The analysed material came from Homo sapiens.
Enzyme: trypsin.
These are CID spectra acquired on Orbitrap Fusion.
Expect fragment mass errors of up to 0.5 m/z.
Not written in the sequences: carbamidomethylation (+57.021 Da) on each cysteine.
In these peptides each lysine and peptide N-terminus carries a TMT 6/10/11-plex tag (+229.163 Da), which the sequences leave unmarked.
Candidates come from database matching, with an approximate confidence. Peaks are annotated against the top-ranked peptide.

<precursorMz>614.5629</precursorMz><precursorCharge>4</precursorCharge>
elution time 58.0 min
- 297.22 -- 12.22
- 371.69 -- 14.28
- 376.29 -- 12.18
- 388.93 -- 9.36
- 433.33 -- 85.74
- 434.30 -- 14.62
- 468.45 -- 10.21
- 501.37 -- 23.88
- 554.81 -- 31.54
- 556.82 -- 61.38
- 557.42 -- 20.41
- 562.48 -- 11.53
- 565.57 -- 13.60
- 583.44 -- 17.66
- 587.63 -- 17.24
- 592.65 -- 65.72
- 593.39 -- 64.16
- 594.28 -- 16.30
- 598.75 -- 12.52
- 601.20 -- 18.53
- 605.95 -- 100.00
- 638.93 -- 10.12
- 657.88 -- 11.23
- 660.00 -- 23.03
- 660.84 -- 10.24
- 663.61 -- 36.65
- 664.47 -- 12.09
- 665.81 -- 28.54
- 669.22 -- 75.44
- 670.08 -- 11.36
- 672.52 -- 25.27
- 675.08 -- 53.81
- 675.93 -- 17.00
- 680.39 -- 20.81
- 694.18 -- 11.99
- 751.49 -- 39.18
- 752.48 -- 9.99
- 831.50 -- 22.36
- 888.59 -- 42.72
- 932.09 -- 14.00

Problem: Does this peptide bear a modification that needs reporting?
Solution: No, none.

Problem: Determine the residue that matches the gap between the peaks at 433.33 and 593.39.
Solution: Gap: 160.06 | Match: cysteine (C) with carbamidomethylation | Residue mass: 160.03

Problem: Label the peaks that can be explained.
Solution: 376.29 is y1 +K | 433.33 is y2 +G | 593.39 is y3 +C | 297.22 is y3^2+ | 680.39 is y4 +S | 672.52 is y9^2+ | 468.45 is b2 +TH | 556.82 is b6^2+ | 751.49 is b9^2+ +PYE | 831.50 is b10^2+ +C | 554.81 is b10^3+ | 888.59 is b11^2+ +N | 932.09 is b12^2+ +S | 675.08 is b13^3+ +C | 694.18 is b14^3+ +G | 434.30 is y2 isotope | 594.28 is y3 isotope

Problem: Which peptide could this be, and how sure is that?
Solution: THTGEKPYECNSCGK (confident)

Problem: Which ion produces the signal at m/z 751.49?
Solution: Peak m/z 751.49 -> b9^2+: the first 9 residues (THTGEKPYE), charge 2+.